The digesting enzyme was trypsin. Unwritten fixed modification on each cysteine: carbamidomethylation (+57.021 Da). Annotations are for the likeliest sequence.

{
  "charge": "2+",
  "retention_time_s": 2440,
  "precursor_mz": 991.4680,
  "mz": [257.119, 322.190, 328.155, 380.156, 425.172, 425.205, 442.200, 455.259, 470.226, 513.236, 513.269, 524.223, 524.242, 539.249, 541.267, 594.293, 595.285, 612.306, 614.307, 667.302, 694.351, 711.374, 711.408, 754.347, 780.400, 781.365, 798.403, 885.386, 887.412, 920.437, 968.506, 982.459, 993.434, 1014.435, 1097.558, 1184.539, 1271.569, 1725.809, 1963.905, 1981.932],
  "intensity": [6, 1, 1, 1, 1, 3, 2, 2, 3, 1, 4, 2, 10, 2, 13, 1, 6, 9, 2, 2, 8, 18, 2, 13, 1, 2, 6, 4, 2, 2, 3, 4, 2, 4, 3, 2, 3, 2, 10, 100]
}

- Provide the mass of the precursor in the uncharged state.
  It is 1980.921 Da, since (m/z − 1.00728) × 2 gives that value.

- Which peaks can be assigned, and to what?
    425.205 y3 +SYR
  539.249 y4 +N
  667.302 y5 +Q
  754.347 y6 +S
  885.386 y7 +M
  1014.435 y8 +E
  1184.539 y10 +GL
  1271.569 y11 +S
  1725.809 y17
  920.437 y18^2 +N
  257.119 b3 +AAN
  328.155 b4 +A
  442.200 b6 +GG
  541.267 b7 +V
  612.306 b8 +A
  711.374 b9 +V
  798.403 b10 +S
  968.506 b12 +GL
  1097.558 b13 +E
  425.172 b6-NH3
  524.242 b7-NH3
  594.293 b8-H2O
  595.285 b8-NH3
  694.351 b9-NH3
  780.400 b10-H2O
  781.365 b10-NH3
  982.459 parent-H2O^2
  1981.932 parent

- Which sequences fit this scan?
  AANAGGVAVSGLEMSQNSYR
Assignment confidence: 99%

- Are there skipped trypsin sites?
  No site was missed.

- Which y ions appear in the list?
  y3, y4, y5, y6, y7, y8, y10, y11, y17 and y18.